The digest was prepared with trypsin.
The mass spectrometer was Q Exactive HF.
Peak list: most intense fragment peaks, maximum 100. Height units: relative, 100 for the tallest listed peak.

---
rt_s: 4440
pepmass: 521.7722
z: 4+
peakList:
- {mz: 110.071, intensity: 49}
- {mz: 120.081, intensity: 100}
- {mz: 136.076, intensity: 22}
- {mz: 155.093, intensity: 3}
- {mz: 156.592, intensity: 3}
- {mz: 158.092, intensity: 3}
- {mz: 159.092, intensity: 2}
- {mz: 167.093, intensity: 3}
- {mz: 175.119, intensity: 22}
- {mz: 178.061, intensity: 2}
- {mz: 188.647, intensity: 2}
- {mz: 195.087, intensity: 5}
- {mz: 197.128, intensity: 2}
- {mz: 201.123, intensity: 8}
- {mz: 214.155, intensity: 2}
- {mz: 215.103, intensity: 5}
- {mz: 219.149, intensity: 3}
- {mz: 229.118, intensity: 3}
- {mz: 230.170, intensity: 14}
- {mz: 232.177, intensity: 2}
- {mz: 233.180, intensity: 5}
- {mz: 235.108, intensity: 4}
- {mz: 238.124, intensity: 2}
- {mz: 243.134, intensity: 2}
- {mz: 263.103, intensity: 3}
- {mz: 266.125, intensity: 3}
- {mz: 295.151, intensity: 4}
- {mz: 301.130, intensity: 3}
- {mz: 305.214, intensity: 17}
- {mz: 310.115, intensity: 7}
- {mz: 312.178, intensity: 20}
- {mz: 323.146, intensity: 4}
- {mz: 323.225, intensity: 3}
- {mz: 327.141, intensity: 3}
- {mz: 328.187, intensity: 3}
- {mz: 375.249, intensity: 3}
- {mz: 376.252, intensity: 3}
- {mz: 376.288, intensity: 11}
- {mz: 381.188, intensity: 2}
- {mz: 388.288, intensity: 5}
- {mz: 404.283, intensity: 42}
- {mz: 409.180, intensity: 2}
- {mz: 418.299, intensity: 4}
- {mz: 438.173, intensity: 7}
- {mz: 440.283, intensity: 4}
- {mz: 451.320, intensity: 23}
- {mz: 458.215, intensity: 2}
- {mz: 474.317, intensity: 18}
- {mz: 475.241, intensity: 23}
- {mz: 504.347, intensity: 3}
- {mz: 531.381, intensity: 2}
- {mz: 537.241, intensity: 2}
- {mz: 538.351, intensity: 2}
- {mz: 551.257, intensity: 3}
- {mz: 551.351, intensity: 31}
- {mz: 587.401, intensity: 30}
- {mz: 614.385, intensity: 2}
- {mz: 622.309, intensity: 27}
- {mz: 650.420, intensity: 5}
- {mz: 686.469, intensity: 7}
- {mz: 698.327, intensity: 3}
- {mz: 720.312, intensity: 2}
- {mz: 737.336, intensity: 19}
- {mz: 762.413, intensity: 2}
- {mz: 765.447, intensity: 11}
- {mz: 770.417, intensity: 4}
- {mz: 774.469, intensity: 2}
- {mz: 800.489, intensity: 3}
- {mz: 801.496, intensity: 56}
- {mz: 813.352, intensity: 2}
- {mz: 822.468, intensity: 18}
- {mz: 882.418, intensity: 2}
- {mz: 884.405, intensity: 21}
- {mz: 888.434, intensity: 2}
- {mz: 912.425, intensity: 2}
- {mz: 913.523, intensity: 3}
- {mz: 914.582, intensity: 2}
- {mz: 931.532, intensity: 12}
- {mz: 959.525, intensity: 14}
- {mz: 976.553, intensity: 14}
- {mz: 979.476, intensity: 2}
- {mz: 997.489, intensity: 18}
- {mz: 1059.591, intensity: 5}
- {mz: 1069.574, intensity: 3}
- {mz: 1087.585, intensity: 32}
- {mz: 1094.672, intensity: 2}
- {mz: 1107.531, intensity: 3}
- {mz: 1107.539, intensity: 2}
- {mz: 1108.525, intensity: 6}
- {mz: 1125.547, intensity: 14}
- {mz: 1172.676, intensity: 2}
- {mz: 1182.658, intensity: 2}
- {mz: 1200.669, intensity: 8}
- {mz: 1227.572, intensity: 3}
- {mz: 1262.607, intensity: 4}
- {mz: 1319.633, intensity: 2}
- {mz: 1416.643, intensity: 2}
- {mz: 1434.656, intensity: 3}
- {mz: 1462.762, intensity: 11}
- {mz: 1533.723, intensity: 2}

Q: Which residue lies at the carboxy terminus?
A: R (arginine).

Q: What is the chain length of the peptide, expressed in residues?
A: It contains 14 residues.

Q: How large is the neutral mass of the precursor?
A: Take the m/z, subtract 1.00728, multiply what remains by 4, and you get 2083.060 Da.

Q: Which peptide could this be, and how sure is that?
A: (+304.21)-VFVDGHQLFDFYHR
Probability: 99%

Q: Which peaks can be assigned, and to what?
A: imm H (110.071), imm F (120.081), imm Y (136.076), y2++ (156.592), y1-NH3 (158.092), int(GH-CO) (167.093), y1 (175.119), int(GH) (195.087), int(VD) (215.103), int(FD-CO) (235.108), y3++ (238.124), int(FD) (263.103), int(HQ) (266.125), y2-NH3 (295.151), int(YH) (301.130), tag ion (305.214), int(DGH) (310.115), y2 (312.178), int(GHQ) (323.146), a1 (376.288), b1 (404.283), int(VDGH) (409.180), int(DGHQ) (438.173), y3-NH3 (458.215), y3 (475.241), b2 (551.351), y4 (622.309), b3 (650.420), y5-NH3 (720.312), y5 (737.336), b4 (765.447), b5 (822.468), y6 (884.405), a6 (931.532), b6 (959.525), y7-H2O (979.476), y7 (997.489), a7 (1059.591), b7-H2O (1069.574), b7 (1087.585), y8-H2O (1107.539), y8-NH3 (1108.525), y8 (1125.547), a8 (1172.676), b8-H2O (1182.658), b8 (1200.669), y9 (1262.607), y10 (1319.633), y11-H2O (1416.643), y11 (1434.656), b10 (1462.762), y12 (1533.723)